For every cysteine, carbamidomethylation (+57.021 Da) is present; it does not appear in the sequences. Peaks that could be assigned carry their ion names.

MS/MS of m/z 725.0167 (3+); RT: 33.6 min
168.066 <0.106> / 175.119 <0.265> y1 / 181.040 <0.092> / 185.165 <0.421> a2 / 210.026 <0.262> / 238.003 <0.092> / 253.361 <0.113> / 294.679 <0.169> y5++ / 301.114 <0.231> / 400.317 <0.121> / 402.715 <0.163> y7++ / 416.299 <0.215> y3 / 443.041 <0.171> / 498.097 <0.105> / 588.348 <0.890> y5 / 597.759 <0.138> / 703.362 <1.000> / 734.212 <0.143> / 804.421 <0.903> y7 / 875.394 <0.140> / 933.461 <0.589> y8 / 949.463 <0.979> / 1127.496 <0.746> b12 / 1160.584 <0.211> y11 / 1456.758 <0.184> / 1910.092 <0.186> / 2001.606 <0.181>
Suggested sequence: VIETHSGSSDGGLETDGDIKR
Posterior probability: 90%
Other candidates: -
Modified residues: none | Calculated monoisotopic mass: 2172.0295 Da | Error: -0.6 ppm | Matched intensity: 52% | Bond coverage: 7 of 20 | Protein match: Periostin isoform X1 (postna, A0ABM3CHZ7) | Protein's organism: Salmo salar | Measured neutral mass: 2172.028 Da | Residues the ladder does not order: V1-D10, T15-D16, G17-D18, I19-K20

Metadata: Organism of origin: Salmo salar. The sample: material: blood plasma. Proteolysis was carried out with trypsin. Source instrument: Q Exactive.